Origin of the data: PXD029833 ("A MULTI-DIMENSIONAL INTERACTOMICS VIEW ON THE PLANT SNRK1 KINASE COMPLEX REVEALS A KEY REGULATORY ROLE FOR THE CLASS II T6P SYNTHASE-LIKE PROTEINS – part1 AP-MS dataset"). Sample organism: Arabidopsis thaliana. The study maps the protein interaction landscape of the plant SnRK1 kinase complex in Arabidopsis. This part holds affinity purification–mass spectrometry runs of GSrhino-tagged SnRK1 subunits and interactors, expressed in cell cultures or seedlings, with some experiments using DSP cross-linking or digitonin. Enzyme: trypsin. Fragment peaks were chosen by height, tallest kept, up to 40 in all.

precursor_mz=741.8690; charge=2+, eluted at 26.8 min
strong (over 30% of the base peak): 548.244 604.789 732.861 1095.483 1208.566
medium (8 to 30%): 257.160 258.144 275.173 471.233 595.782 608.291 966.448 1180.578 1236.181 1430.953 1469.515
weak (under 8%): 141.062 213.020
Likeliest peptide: REGQHTQEELQK - 0.90
PTMs: none
Chemical formula: C60H99N21O23
Error: +0.8 ppm
Share of listed intensity explained: 89%
Bond coverage: 5 of 11
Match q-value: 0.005
Precursor neutral mass: 1481.723 Da
Stretches of unproven order: R1-Q4, T6-E8, Q11-K12
Annotated peaks:
1208.566	b10
548.244	b9(2+)
732.861	prec-H2O(2+)
1095.483	b9
604.789	b10(2+)
275.173	y2
257.160	y2-H2O
1180.578	a10
608.291	b5
966.448	b8
258.144	y2-NH3
471.233	b4
595.782	b10-H2O(2+)